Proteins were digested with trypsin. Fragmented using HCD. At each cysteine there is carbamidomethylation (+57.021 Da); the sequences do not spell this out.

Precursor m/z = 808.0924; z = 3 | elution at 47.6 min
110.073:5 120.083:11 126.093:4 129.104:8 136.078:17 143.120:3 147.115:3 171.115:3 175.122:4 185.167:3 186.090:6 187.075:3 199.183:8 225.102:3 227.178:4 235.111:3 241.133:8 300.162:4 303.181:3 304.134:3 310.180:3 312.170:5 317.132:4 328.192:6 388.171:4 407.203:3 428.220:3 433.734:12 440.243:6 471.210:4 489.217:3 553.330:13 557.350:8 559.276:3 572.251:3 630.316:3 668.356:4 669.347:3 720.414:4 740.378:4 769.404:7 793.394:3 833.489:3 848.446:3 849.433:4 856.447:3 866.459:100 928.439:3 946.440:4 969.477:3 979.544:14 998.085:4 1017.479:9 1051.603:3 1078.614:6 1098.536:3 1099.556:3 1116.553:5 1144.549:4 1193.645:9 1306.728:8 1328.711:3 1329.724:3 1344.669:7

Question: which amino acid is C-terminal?
Arginine, written R.

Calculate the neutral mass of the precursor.
2421.255 Da, calculated as (m/z − 1.00728) × 3.

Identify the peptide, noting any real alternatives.
1) AGGMATTGK[+42.0106]EAVLDVIPTDIHQR (confidence 85%)
2) [+42.0106]-AGGMATTGKEAVLDVIPTDIHQR (confidence 10%)
The site of the modification is ambiguous.

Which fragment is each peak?
- y7, 866.46
- y8, 979.54
- y4, 553.33
- y7++, 433.73
- b11, 1017.48
- y10, 1193.65
- y11, 1306.73
- b14, 1344.67
- y6, 769.40
- internal VLD, 328.19
- y9, 1078.61
- b3, 186.09
- y3, 440.24
- b12, 1116.55
- Imm-H, 110.07
- internal K[+42.0106]E, 300.16
- y7-NH3, 849.43
- b5, 388.17
- y5, 668.36
- b6-H2O, 471.21
- b4, 317.13
- y1, 175.12
- Imm-K(ac)-NH3, 126.09
- b10, 946.44
- internal MAT, 304.13
- y2, 303.18
- b7-H2O, 572.25
- b6, 489.22
- internal GK[+42.0106]EA, 428.22
- b12-H2O, 1098.54
- b10-H2O, 928.44
- Imm-K(ac), 143.12
- y7-H2O, 848.45
- internal AV, 171.12